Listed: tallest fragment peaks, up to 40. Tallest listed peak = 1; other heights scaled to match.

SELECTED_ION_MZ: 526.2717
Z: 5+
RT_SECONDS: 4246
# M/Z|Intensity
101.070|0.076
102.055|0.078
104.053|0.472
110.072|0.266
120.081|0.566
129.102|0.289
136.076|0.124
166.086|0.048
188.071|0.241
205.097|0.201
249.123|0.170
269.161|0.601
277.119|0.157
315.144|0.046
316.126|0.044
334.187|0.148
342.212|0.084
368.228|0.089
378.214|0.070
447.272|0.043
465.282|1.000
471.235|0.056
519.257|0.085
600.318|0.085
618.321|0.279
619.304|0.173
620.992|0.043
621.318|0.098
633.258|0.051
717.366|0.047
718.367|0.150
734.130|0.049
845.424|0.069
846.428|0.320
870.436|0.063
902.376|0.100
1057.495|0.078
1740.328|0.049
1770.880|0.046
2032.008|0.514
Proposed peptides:
1. FENKVPEKQKLFQEDNGMPVHL (0.90)
Mods: none; Calculated mass: 2626.3214 Da; Share of listed intensity explained: 66%; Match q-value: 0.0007; Protein match: Cytochrome c oxidase subunit 7A2, mitochondrial (Cox7a2, P48771); Precursor neutral mass: 2626.322 Da; Residues the ladder does not order: F1-E2, N3-K4, P6-D15, N16-G17, H21-L22
Assignments: 101.070 [imm. Q] | 102.055 [imm. E] | 104.053 [imm. M] | 110.072 [imm. H] | 120.081 [imm. F] | 249.123 [a2+] | 269.161 [y2+] | 277.119 [b2+] | 334.187 [int PVH] | 342.212 [int NKV] | 368.228 [y3+] | 447.272 [y4-H2O+] | 465.282 [y4+] | 519.257 [b4+] | 600.318 [b5-H2O+] | 618.321 [b5+] | 620.992 [b15+++] | 2032.008 [b17+]

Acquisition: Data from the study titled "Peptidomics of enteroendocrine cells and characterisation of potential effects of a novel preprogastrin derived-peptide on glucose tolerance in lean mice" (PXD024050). Biological source: Mus musculus. The peptides were not produced by a protease digestion step. Mass spectrometer used: Q Exactive.